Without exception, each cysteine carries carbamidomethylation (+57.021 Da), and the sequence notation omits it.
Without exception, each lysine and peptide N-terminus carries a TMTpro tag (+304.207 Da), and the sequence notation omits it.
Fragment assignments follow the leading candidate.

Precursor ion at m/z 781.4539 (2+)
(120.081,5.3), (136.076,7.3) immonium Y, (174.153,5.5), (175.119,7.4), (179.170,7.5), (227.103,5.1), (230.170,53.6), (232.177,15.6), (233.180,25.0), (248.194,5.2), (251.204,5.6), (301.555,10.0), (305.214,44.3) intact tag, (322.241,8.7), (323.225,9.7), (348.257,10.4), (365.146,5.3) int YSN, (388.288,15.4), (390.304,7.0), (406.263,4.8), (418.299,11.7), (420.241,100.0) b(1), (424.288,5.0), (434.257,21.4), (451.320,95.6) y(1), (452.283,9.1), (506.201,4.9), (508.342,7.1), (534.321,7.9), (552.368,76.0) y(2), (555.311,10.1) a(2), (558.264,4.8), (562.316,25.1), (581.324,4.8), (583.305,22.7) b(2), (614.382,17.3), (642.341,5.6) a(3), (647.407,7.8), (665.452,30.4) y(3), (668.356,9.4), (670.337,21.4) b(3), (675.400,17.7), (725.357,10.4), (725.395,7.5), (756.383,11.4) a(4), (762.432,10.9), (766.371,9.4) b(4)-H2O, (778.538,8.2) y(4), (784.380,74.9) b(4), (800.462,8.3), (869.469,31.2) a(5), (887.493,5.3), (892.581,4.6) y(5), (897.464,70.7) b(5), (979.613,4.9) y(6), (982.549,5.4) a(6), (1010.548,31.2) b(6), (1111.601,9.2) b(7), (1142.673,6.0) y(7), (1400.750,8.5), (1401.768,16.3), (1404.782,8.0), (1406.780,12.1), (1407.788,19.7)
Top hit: DYSNLITK (probable, 90%)
Mods: only the fixed ones
Chemical formula: C58[13C]14H118N12[15N]4O21
Precursor mass error: -4.9 ppm
Matched intensity: 60%
Backbone bonds with an ion: 7 of 7
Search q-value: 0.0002
Protein: Phospholipase D2 (Pld2, P70498)
Position in protein: 510-517
Precursor neutral mass: 1560.893 Da
Residues the ladder does not order: none

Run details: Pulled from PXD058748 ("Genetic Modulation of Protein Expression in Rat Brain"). Sample species: Rattus norvegicus. Conditions of this sample: material: whole brain. Proteolysis: trypsin. Recorded with HCD fragmentation (instrument: Orbitrap Fusion).